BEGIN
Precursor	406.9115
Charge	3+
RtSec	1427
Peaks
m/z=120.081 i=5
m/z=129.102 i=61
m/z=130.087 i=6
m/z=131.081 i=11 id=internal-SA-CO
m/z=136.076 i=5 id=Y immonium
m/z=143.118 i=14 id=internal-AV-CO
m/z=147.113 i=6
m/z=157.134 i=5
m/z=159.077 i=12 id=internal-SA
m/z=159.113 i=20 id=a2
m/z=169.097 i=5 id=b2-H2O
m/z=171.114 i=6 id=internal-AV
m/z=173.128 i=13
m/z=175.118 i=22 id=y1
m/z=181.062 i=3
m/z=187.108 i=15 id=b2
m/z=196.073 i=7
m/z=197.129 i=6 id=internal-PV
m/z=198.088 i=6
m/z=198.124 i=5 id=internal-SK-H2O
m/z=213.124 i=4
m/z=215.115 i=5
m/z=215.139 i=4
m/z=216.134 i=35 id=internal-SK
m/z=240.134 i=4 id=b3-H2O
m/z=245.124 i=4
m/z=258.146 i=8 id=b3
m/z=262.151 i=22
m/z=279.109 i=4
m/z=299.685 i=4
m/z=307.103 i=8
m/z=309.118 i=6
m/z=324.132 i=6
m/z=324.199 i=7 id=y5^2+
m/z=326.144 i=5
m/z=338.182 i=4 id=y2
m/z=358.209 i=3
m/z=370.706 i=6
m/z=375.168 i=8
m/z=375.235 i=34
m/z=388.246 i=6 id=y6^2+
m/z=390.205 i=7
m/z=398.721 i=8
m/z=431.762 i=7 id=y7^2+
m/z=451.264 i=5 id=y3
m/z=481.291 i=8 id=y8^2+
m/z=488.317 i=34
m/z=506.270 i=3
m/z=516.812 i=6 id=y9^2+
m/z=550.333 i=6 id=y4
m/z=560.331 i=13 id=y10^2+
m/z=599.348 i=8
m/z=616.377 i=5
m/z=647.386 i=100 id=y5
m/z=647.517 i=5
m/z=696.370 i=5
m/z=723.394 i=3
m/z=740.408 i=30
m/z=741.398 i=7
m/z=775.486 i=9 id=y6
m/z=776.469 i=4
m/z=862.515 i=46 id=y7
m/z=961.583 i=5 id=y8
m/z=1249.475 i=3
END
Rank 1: VSAVSKPVLYR - 99%
PTMs: none | Calculated mass: 1217.7132 Da | Precursor mass error: -0.4 ppm | Intensity explained: 52% | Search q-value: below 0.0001 | Observed mass: 1217.713 Da | Order not shown by the fragments: none

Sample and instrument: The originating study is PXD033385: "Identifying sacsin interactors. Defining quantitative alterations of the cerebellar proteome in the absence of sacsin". Organisms in this study: Homo sapiens and Mus musculus. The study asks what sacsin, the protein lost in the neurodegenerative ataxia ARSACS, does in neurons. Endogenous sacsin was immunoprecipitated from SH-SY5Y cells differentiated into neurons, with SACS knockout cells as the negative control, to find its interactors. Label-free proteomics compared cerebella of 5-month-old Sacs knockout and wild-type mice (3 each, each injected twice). The sample: strain: C57BL/6; material: cerebellum; genotype: wild type; extract: whole tissue lysate (8 M urea); method: Orbitrap Exploris 480. Protein digestion was performed with trypsin. The data were collected using HCD fragmentation.